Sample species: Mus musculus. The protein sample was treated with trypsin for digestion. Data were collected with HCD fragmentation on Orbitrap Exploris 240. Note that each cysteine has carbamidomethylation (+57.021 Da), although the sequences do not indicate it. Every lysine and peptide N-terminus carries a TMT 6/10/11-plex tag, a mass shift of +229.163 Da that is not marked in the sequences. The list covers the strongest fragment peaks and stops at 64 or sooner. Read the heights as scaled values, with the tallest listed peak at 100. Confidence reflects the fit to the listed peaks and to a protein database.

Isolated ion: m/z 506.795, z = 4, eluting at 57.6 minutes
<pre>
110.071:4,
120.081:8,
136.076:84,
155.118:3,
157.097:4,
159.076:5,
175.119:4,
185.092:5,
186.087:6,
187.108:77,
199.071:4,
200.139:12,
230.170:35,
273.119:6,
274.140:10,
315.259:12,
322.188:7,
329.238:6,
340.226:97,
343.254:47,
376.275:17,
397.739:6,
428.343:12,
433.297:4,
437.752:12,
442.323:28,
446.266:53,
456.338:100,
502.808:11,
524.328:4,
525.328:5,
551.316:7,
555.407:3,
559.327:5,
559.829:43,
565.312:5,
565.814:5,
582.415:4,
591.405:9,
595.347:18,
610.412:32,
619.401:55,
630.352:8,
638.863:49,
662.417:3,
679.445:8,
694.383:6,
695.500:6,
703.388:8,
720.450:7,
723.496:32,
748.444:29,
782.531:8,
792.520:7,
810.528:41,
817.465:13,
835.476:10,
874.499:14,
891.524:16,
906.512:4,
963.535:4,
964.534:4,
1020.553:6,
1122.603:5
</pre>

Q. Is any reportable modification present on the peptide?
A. No, none.

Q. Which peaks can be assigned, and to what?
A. 376.28 (y1+), 679.45 (y3+), 340.23 (y3++), 397.74 (y4++), 891.52 (y5+), 446.27 (y5++), 502.81 (y6++), 559.83 (y7++), 595.35 (y8++), 638.86 (y9++), 703.39 (y10++), 343.25 (b1+), 456.34 (b2+), 619.40 (b3+), 748.44 (b4+), 835.48 (b5+), 906.51 (b6+), 1020.55 (b7+), 662.42 (y3-NH3+), 874.50 (y5-NH3+), 437.75 (y5-NH3++), 551.32 (y7-NH3++), 630.35 (y9-NH3++), 694.38 (y10-H2O++), 817.47 (b5-H2O+), 315.26 (a1+), 428.34 (a2+), 591.41 (a3+), 720.45 (a4+), 159.08 (internal SA), 186.09 (internal AN), 273.12 (internal SAN), 120.08 (immonium F), 136.08 (immonium Y), 230.17 (whole tag)

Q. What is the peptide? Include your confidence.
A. LLYESANIPDFRK - confident

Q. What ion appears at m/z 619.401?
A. At m/z 619.401 the ion is b3+, which denotes the first 3 residues (LLY), charge 1+.